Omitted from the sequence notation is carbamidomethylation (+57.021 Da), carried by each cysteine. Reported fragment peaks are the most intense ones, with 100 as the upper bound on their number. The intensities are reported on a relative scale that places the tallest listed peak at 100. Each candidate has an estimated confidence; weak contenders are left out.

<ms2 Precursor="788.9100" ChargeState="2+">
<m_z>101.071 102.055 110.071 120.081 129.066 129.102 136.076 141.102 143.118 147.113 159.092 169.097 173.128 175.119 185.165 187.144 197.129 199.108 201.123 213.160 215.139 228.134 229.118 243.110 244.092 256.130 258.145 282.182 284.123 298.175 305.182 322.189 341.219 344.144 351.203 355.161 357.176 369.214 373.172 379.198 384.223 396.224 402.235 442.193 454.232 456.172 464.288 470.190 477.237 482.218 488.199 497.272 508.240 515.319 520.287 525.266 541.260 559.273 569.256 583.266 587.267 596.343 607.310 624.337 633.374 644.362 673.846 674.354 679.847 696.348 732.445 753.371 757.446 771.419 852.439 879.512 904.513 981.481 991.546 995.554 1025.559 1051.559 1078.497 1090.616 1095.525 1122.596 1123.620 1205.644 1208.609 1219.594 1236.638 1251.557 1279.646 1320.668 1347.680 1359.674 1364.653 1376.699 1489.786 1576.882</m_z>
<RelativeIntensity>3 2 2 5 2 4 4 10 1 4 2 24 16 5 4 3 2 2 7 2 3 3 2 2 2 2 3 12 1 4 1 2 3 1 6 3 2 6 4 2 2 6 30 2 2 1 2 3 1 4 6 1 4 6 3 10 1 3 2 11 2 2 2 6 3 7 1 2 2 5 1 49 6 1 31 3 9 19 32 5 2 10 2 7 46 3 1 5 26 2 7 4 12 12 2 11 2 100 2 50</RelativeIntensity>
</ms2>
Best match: SLPALNEVGLTCFR, 99%
Modifications: only the fixed ones | Formula: C69H113N19O21S | Precursor error: -1.6 ppm | Matched intensity: 61% | Cleavages seen: 13 of 13
Marked peaks: E immonium 102.055 | F immonium 120.081 | int(PA-CO) 141.102 | int(PA) 169.097 | a2+ 173.128 | y1+ 175.119 | int(LT-CO) 187.144 | int(LT-H2O) 197.129 | b2+ 201.123 | int(LT) 215.139 | int(LN) 228.134 | int(EV) 229.118 | int(NE) 244.092 | int(LPA) 282.182 | b3+ 298.175 | y2+ 322.189 | a4+ 341.219 | b4-H2O+ 351.203 | int(LNE) 357.176 | b4+ 369.214 | int(PALN) 396.224 | b5-H2O+ 464.288 | y3+ 482.218 | int(PALNE) 525.266 | y4+ 583.266 | b6+ 596.343 | int(PALNEV) 624.337 | y12-H2O++ 679.847 | y5+ 696.348 | y6+ 753.371 | y7+ 852.439 | y8+ 981.481 | y9-NH3+ 1078.497 | y9+ 1095.525 | y10+ 1208.609 | y11+ 1279.646 | y12-NH3+ 1359.674 | y12+ 1376.699 | y13+ 1489.786

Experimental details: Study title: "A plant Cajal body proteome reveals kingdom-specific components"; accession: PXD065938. Organism(s): Nicotiana benthamiana. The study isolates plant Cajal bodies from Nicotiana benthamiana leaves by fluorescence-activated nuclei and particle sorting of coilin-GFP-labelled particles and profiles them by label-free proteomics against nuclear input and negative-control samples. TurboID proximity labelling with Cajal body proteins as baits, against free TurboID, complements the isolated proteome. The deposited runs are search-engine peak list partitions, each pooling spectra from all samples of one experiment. Sample details: material: leaf nuclear fractions and isolated Cajal bodies; extract: fluorescence-activated sorted nuclei and particles, crosslink reversed; method: label-free, Orbitrap Exploris 480, top20 HCD; pooled peak list. Protease: trypsin. The peak lists were processed by MaxQuant, which moves fragments of known charge to their 1+ m/z.